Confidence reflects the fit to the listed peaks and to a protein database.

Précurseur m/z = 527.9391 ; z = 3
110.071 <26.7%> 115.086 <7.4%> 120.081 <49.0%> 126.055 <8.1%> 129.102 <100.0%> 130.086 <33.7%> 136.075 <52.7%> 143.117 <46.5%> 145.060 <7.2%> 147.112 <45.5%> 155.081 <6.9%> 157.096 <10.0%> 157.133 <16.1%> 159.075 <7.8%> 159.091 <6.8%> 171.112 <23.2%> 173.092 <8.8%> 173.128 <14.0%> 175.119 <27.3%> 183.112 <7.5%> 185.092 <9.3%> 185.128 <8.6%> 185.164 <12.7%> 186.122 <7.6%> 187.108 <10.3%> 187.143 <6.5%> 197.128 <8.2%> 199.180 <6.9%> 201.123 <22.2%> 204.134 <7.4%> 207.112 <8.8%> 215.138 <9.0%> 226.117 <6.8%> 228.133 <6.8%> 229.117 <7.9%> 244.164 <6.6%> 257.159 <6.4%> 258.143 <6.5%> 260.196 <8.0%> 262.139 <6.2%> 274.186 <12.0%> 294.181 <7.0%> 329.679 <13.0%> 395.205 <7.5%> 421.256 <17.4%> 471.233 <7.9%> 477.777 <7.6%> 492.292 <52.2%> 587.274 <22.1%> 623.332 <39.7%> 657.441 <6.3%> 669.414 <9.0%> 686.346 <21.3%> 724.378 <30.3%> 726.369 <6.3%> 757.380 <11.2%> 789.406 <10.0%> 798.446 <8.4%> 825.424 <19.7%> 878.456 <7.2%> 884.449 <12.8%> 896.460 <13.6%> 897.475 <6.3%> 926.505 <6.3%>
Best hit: GSGKQEVATTMAFVR
Confidence: 99%
Formula: C67H112N20O22S; Matched intensity: 33%; Cleavages seen: 10 of 14; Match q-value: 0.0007
Matched peaks: 120.081 -> imm. F; 145.060 -> b2; 175.119 -> y1; 257.159 -> y2-17; 274.186 -> y2; 421.256 -> y3; 471.233 -> b10-18(2+); 492.292 -> y4; 587.274 -> b6; 623.332 -> y5; 686.346 -> b7; 724.378 -> y6; 757.380 -> b8; 825.424 -> y7; 878.456 -> y8-18; 896.460 -> y8

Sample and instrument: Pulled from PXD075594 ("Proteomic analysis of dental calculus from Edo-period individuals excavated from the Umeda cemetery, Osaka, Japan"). Experimental condition: organism: Homo sapiens; material: dental calculus (archaeological). Protein cleavage by trypsin. Acquired on Q Exactive Plus with HCD.